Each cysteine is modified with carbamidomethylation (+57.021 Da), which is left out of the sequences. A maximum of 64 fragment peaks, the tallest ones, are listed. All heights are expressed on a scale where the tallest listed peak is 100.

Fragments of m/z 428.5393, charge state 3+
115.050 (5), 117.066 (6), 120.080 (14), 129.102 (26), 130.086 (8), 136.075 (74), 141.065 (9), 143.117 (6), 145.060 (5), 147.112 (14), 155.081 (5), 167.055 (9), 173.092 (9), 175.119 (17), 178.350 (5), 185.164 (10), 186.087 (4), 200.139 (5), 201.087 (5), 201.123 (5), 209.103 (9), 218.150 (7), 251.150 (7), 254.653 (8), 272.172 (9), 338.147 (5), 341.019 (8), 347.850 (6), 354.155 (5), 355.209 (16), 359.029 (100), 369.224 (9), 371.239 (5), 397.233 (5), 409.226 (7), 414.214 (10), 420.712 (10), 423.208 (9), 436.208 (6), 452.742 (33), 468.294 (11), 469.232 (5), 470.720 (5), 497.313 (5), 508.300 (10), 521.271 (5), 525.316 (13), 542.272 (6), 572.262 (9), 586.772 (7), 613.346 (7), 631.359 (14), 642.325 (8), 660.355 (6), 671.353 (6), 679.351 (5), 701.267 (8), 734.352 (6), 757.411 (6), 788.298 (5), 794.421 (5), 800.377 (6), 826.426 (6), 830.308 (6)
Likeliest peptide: AEEQFDNFRK (prob. 90%)
Chemical formula: C56H82N16O19; Theoretical neutral mass: 1282.5942 Da; Mass error: +1.4 ppm; Share of listed intensity explained: 14%; Measured neutral mass: 1282.596 Da
Fragment ions:
- y1+, 147.112
- y5+, 679.351
- y6+, 826.426
- b2+, 201.087
- y1-H2O+, 129.102
- y1-NH3+, 130.086
- y7-NH3++, 469.232
- a2+, 173.092
- imm. F, 120.080

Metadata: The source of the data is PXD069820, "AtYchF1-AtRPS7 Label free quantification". This sample is of Arabidopsis thaliana origin. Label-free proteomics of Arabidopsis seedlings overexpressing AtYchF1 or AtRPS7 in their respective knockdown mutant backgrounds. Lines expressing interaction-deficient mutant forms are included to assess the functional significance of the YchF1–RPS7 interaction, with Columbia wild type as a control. Experimental condition: material: whole seedlings; time: 11 days old. Enzyme: trypsin. Acquisition details: instrument Orbitrap Fusion Lumos, fragmentation HCD.